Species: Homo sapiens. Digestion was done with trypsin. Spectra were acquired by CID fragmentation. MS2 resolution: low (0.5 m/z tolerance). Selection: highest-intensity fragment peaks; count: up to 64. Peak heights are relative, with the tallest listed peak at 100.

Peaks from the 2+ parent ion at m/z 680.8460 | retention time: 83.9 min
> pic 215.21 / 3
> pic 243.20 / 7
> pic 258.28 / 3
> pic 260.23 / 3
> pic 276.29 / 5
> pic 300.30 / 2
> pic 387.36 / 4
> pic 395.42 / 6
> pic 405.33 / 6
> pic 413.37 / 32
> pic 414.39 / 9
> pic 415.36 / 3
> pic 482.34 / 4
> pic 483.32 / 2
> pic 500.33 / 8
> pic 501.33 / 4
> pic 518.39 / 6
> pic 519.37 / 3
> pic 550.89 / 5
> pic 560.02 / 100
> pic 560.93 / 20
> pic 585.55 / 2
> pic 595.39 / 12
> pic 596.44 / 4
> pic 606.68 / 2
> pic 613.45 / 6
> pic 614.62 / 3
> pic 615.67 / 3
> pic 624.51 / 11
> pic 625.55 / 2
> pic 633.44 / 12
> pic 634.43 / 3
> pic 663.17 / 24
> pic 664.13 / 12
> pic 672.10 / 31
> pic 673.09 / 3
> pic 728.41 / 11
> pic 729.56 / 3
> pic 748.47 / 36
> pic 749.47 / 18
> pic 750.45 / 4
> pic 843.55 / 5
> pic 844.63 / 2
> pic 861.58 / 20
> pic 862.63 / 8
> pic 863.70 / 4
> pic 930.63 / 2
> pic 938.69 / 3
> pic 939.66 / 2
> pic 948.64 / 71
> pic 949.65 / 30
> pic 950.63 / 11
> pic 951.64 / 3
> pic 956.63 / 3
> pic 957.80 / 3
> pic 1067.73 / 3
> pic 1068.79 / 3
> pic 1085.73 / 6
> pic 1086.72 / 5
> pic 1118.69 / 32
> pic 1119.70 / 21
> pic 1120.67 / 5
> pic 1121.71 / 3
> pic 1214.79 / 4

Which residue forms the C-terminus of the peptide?
Lysine (K)

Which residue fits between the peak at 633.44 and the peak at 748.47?
Spacing 115.03 -> aspartate (D), residue mass 115.03.

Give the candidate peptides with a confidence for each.
- LEK[+42.0106]SIDDLEEK | probable, 90%

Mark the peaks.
[(276.29, "y2"), (405.33, "y3"), (518.39, "y4"), (633.44, "y5"), (748.47, "y6"), (861.58, "y7"), (948.64, "y8"), (1118.69, "y9"), (560.02, "y9²⁺"), (624.51, "y10²⁺"), (243.20, "b2"), (413.37, "b3"), (500.33, "b4"), (613.45, "b5"), (728.41, "b6"), (956.63, "b8"), (1085.73, "b9"), (1214.79, "b10"), (258.28, "y2-H2O"), (387.36, "y3-H2O"), (930.63, "y8-H2O"), (395.42, "b3-H2O"), (482.34, "b4-H2O"), (595.39, "b5-H2O"), (938.69, "b8-H2O"), (1067.73, "b9-H2O"), (215.21, "a2"), (672.10, "prec-H2O²⁺"), (414.39, "b3 M+1"), (634.43, "y5 M+1"), (729.56, "b6 M+1"), (749.47, "y6 M+1"), (862.63, "y7 M+1"), (949.65, "y8 M+1"), (1068.79, "b9-H2O M+1"), (1086.72, "b9 M+1"), (1119.70, "y9 M+1")]

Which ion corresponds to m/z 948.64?
m/z 948.64 is assigned as y8, that is, the last 8 residues (SIDDLEEK), charge 1+.

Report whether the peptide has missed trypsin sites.
Zero.

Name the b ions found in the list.
b2, b3, b4, b5, b6, b8, b9 and b10.

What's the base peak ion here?
The peak at m/z 560.02 belongs to y9²⁺, i.e. the last 9 residues (KSIDDLEEK), charge 2+.